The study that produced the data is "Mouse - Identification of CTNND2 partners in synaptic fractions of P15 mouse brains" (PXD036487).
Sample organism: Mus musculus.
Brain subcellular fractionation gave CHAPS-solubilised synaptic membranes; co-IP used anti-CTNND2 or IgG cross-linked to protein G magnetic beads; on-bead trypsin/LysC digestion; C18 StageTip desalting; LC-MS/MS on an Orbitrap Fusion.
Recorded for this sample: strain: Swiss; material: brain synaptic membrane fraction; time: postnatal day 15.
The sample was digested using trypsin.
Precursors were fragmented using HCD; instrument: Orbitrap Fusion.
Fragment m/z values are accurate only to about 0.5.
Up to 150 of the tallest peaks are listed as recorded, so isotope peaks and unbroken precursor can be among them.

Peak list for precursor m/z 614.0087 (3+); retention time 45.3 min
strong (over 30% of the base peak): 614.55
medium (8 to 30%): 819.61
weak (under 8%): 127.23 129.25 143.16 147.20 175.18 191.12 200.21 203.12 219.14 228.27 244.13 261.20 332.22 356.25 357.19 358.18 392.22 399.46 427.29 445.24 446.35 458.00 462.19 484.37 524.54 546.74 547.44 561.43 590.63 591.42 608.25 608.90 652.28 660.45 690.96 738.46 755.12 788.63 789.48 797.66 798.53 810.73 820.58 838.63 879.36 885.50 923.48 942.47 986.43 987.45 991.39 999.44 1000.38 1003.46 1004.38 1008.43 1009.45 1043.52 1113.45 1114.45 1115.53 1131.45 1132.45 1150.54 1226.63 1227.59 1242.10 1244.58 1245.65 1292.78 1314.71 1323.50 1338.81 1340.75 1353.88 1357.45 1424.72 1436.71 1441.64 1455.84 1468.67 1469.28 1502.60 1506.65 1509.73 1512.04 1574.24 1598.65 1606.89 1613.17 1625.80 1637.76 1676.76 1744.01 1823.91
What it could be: {"AMEILRNNTHLSITVK": "99%"}
PTMs: none | Elemental formula: C79H138N24O24S | Calculated monoisotopic mass: 1839.0037 Da | Precursor mass error: +0.3 ppm | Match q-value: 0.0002 | Precursor neutral mass: 1839.004 Da | Residues whose order the peaks leave open: A1-M2, L5-N8, I13-V15
What each peak is:
ion	m/z
y1-H2O	129.25
y1	147.20
a2	175.18
b2	203.12
y2-H2O	228.27
b3	332.22
y7++	399.46
b4-H2O	427.29
b4	445.24
y14+++	546.74
y5	547.44
p-H2O+++	608.25
y6	660.45
b12++	690.96
b13-H2O++	738.46
y13++	755.12
y7	797.66
y14++	819.61
b15-H2O++	838.63
b8	942.47
b9	1043.52